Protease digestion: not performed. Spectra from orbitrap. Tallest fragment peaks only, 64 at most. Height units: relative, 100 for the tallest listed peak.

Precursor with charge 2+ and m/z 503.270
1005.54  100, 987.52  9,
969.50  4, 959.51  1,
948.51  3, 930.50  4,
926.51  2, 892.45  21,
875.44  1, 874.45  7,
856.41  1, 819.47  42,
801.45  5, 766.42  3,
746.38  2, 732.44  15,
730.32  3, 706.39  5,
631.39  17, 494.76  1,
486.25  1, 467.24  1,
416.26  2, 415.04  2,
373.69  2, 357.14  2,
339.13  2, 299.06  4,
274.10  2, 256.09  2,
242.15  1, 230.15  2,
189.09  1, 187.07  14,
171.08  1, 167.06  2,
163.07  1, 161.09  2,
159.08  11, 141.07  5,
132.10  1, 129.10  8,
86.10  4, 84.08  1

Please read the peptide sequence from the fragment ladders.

For precursor m/z 503.270 and charge 2+: neutral mass 1004.525 Da.

y series, reading in from the C-terminus, initial value water plus a proton (19.018):
y1 132.10: +113.08 = L/I
y3 416.26: +284.16 = a gap consistent with Q + R
y5 631.39: +215.13 = a gap consistent with K + S
y6 732.44: +101.05 = T
y7 819.47: +87.03 = S
y8 948.51: +129.04 = E
Interval from the last y ion to the full peptide (MH+): 57.02 = G

b fragments, read from the N-terminus, starting with one proton (1.007):
b 187.07: +186.06 = a gap consistent with W, or A + D, or E + G
b 274.10: +87.03 = S
b 746.38: +472.28 = an unread stretch
b 874.45: +128.07 = Q
The whole peptide (MH+ - H2O) lies 113.07 above the last b ion, matching L/I

Between the cleavages of b 746.38 and y 416.26, by the precursor mass: 156.10 = R

Together the steps give GEST<gap 215.13>RQL, with each open stretch written as its mass. I and L are not distinguished.

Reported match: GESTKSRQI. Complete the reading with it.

Gap 215.13 -> KS (215.127)
Total: 1004.525 Da calculated, 1004.525 Da from the precursor.

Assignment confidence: 99%
What each peak is: 84.08 K-NH3 immonium, 86.10 L/I immonium, 132.10 y_1, 159.08 a_2, 161.09 internal ST-CO, 171.08 internal ST-H2O, 187.07 b_2, 189.09 internal ST, 230.15 internal TK, 242.15 y_2-H2O, 256.09 b_3-H2O, 274.10 b_3, 357.14 b_4-H2O, 373.69 b_7++, 416.26 y_3, 494.76 precursor-NH3++, 631.39 y_5, 732.44 y_6, 746.38 b_7, 801.45 y_7-H2O, 819.47 y_7, 874.45 b_8, 930.50 y_8-H2O, 948.51 y_8, 1005.54 precursor